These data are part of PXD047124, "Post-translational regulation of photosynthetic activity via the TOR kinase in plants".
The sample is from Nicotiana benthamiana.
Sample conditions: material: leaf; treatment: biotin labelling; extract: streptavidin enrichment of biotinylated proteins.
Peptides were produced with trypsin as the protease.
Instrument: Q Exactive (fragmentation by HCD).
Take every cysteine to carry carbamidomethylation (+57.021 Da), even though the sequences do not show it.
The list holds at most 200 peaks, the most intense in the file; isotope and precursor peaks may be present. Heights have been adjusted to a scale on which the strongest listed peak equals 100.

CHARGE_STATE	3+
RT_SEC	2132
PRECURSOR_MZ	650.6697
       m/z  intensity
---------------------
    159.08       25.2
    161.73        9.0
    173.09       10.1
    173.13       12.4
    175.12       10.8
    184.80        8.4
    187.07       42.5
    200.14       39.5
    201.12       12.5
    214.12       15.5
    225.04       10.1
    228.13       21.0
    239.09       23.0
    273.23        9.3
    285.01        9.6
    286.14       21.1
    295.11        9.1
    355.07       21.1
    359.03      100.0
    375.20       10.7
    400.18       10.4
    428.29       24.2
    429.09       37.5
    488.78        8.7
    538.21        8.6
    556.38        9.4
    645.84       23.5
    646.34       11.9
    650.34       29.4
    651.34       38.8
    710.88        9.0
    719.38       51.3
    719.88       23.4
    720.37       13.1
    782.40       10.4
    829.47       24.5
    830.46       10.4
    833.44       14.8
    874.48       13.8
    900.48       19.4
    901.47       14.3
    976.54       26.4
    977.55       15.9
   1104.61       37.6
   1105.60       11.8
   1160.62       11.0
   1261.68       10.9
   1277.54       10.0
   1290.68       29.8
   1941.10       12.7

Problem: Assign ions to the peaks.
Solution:
  428.29 y4
  556.38 y5 +K
  829.47 y8 +SGE
  976.54 y9 +F
  488.78 y9++
  1104.61 y11 +GA
  1290.68 y13 +GE
  645.84 y13++
  719.38 y14++ +F
  187.07 b2 +DA
  286.14 b3 +V
  400.18 b4 +N
  159.08 a2
  375.20 NLF internal
  646.34 y13++ iso1
  719.88 y14++ iso1
  977.55 y9 iso1
  1105.60 y11 iso1

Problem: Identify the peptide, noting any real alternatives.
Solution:
1) DAVNLFGEGAFSGEKPAIK (almost certain)

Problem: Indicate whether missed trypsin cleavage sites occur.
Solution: There are none.

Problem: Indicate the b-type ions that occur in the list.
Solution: b2, b3 and b4.

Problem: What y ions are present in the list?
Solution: y4, y5, y8, y9, y11, y13 and y14.